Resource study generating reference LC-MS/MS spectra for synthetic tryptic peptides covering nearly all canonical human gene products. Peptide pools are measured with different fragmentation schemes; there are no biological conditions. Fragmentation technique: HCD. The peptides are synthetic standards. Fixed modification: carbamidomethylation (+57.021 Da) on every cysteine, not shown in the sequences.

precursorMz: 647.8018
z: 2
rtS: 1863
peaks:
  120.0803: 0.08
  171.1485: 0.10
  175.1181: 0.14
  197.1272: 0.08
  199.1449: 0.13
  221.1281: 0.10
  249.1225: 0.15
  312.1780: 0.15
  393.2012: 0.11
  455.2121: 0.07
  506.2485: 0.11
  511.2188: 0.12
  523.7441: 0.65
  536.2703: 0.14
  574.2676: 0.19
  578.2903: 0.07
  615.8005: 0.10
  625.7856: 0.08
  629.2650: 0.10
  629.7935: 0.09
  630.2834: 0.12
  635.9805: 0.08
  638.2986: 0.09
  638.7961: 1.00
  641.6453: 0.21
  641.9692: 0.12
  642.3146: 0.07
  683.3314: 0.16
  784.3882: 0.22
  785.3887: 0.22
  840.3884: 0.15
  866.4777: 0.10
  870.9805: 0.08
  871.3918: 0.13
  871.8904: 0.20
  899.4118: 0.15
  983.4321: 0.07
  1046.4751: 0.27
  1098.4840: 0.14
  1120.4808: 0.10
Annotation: 175.1181 [y1 +R], 312.1780 [y2 +H], 536.2703 [y4 +SH], 683.3314 [y5 +F], 784.3882 [y6 +T], 899.4118 [y7 +D], 1046.4751 [y8 +F], 523.7441 [y8++], 574.2676 [y9++ +T], 249.1225 [b2 +FT], 511.2188 [b4 +FD], 983.4321 [b8], 1120.4808 [b9 +H], 221.1281 [a2], 638.7961 [precursor-H2O++], 120.0803 [imm. F], 785.3887 [y6 isotope]
Matches: {"FTFDTFSHHR": "99%"}
Modified residues: none
Precursor error: -0.0 ppm
Bonds covered: 8 of 9
Precursor neutral mass: 1293.589 Da
Order not shown by the fragments: S7-H8